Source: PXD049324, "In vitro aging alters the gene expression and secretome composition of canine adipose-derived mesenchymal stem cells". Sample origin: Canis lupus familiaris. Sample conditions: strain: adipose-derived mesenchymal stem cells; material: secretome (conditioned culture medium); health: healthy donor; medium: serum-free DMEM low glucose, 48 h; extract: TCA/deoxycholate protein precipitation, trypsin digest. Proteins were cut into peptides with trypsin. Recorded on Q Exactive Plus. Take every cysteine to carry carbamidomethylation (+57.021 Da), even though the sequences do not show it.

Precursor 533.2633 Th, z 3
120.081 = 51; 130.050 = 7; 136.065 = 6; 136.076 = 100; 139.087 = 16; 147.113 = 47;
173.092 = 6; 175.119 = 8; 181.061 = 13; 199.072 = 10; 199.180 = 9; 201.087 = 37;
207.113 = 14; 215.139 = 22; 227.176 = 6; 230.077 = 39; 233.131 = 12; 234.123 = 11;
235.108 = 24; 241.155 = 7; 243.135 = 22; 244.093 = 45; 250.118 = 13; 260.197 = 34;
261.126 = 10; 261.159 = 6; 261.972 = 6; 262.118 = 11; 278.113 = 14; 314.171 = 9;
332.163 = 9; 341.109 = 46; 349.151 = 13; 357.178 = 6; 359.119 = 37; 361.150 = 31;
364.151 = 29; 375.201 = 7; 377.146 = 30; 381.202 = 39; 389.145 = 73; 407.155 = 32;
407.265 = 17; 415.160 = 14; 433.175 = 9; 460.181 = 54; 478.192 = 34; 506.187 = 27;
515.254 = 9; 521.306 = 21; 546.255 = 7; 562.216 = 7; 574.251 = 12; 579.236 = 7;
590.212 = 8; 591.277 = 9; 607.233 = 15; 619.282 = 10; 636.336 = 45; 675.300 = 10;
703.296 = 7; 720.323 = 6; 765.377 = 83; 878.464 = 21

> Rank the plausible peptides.
ENYAELLEDNFLK
Confidence: 99%

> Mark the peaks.
ion	m/z
y1	147.113
y2	260.197
y3	407.265
y4	521.306
y4++	261.159
y5	636.336
y6	765.377
y7	878.464
b2	244.093
b3	407.155
b4	478.192
b5	607.233
b6	720.323
b3-H2O	389.145
b4-H2O	460.181
b5-NH3	590.212
b6-NH3	703.296
internal AE-CO	173.092
internal LL-CO	199.180
internal AE	201.087
internal YA-CO	207.113
internal EL-CO	215.139
internal LL	227.176
internal DN	230.077
internal NF-CO	234.123
internal YA	235.108
internal EL	243.135
internal NY-CO	250.118
internal NF	262.118
internal NY	278.113
internal AEL	314.171
internal EDN-H2O	341.109
internal NYA	349.151
internal EDN	359.119
internal YAE	364.151
internal NFL	375.201
internal DNF	377.146
internal EDNF	506.187
Imm-F	120.081
Imm-Y	136.076

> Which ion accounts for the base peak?
For m/z 136.076, the assignment is Imm-Y: the immonium ion of tyrosine.

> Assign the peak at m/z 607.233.
You are looking at b5 at m/z 607.233, which corresponds to the first 5 residues (ENYAE), charge 1+.